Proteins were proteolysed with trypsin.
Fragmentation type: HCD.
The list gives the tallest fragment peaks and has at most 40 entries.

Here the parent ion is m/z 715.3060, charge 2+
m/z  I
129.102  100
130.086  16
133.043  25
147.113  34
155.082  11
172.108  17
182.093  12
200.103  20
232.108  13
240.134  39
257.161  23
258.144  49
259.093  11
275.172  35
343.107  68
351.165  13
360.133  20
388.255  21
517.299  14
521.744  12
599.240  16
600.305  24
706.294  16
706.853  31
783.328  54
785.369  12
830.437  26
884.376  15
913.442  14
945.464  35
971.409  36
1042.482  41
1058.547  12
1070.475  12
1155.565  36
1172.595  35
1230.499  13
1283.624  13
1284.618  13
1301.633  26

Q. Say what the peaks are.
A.
C(cam) immonium	133.043
a2	172.108
b2-H2O	182.093
b2	200.103
y2-H2O	259.093
b3-NH3	343.107
b3	360.133
y5	599.240
parent-H2O²⁺	706.294
y7	783.328
y8	884.376
y9	971.409
y10	1070.475
y11	1230.499

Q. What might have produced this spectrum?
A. QAC[Carbamidomethyl]VSTPSHANEE
Reliability: 99%

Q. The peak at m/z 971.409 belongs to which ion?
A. The peak at m/z 971.409 belongs to y9, i.e. the last 9 residues (STPSHANEE), charge 1+.

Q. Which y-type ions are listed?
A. y5, y7, y8, y9, y10 and y11.